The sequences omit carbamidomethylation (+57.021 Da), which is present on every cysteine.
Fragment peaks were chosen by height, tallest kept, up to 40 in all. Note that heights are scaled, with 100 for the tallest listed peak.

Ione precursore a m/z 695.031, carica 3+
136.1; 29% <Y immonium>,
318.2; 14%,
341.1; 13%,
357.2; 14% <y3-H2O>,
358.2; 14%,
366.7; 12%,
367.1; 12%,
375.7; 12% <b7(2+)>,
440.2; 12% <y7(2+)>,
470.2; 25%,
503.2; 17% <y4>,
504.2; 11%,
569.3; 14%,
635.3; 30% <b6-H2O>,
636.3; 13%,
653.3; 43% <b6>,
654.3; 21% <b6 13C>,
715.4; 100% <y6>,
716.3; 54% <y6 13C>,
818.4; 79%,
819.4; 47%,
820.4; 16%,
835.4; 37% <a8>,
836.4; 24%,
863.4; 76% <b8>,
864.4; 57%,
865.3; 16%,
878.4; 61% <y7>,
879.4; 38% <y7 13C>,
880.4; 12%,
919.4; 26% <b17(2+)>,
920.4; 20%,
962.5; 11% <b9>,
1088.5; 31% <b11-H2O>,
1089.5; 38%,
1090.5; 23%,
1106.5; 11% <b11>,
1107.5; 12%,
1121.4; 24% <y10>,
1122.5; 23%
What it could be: {"RPTPNSPIVGSVYPDQEVK": "99%"}
PTMs: none | Chemical formula: C92H147N25O30 | Bonds covered: 9 of 18 | Protein's organism: Trichodesmium erythraeum | Measured neutral mass: 2082.071 Da | Order taken from the database: R1-S6, G10-S11, P14-D15, Q16-E17, V18-K19

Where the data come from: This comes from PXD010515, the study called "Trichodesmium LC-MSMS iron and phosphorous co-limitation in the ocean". Source organism: Trichodesmium erythraeum IMS101. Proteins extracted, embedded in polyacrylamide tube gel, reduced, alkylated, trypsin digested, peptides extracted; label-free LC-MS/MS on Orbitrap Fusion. Experimental condition: strain: IMS101. The proteins underwent trypsin digestion. The mass spectrometer was Orbitrap Fusion. MS2 resolution: low (0.5 m/z tolerance).